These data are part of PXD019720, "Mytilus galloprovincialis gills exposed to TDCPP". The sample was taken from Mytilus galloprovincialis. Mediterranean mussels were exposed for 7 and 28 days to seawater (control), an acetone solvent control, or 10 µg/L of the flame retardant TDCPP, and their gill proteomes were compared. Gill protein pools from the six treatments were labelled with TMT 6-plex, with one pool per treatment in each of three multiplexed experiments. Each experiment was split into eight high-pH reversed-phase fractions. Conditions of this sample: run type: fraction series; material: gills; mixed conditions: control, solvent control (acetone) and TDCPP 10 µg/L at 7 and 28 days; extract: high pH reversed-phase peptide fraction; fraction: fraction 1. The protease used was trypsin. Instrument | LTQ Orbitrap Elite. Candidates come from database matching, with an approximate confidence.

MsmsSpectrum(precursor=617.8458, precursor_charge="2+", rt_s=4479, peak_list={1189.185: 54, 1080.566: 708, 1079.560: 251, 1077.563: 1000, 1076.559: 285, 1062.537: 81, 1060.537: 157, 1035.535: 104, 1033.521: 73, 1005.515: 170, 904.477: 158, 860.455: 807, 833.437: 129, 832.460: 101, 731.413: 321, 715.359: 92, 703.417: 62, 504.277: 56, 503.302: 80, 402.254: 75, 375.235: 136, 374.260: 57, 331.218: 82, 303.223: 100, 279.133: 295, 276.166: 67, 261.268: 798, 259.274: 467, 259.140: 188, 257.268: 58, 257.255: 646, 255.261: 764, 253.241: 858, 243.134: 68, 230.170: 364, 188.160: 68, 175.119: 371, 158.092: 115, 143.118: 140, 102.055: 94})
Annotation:
- 175.119: y1 +R
- 276.166: y2 +T
- 375.235: y3 +V
- 504.277: y4 +E
- 833.437: y7 +TDL
- 904.477: y8 +A
- 331.218: b1 +[+229.1629]-T
- 402.254: b2 +A
- 503.302: b3 +T
- 731.413: b5 +DL
- 860.455: b6 +E
- 158.092: y1-NH3
- 259.140: y2-NH3
- 715.359: y6-NH3
- 303.223: a1
- 374.260: a2
- 703.417: a5
- 832.460: a6
- 102.055: imm E
- 230.170: whole tag
Peptide: [+229.1629]-TATDLEVTR (prob. 99%)
Theoretical neutral mass: 1233.6768 Da | Explained intensity: 33% | Source protein: Coiled-coil domain-containing protein 39 (MGAL_10B087466, A0A8B6DXB5) | Location: 324-332 | Species: Mytilus galloprovincialis | Precursor neutral mass: 1233.677 Da | Stretches of unproven order: D4-L5